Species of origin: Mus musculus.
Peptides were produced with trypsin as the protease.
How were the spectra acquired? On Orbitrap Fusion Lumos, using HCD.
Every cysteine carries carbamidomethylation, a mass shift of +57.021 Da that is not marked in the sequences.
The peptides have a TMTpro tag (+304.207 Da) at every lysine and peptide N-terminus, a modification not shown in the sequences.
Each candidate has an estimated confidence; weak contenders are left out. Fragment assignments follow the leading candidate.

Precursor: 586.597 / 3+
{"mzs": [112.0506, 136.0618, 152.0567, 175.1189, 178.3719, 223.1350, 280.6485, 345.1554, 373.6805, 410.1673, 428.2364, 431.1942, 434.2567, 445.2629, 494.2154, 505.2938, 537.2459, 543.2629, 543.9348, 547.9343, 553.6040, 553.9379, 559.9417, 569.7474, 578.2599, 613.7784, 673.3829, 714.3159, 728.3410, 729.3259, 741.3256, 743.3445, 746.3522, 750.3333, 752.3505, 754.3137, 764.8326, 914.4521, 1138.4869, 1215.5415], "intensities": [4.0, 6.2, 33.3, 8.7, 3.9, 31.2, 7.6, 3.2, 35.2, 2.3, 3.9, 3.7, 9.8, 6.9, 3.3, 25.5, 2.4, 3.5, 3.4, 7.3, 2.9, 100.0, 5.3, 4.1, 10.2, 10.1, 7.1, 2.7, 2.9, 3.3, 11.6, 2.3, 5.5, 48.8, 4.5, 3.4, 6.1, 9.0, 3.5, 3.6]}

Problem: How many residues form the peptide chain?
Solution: 14 residues.

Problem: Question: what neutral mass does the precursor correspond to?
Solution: 1756.769 Da. Working: subtract the proton mass 1.00728 from the m/z, then multiply by 3.

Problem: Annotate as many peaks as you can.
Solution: {"175.1189": "y1", "223.1350": "y4^2", "280.6485": "y5^2", "373.6805": "y7^2", "428.2364": "y4-NH3", "431.1942": "y8^2", "434.2567": "b1", "445.2629": "y4", "494.2154": "y10-H3PO4^2", "505.2938": "b2", "543.2629": "y5-NH3", "553.9379": "precursor-H3PO4^3", "578.2599": "y12-H3PO4^2", "613.7784": "y13-H3PO4^2", "673.3829": "b4", "728.3410": "y7-H2O", "729.3259": "y7-NH3", "743.3445": "b13-H3PO4^2", "746.3522": "y7", "914.4521": "b7-H3PO4", "1215.5415": "b10-H3PO4"}

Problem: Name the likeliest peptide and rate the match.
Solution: EAPAGS[+79.9663]DGEDGGRR (99%)

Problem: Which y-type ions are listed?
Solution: y1, y4, y5, y7 and y8.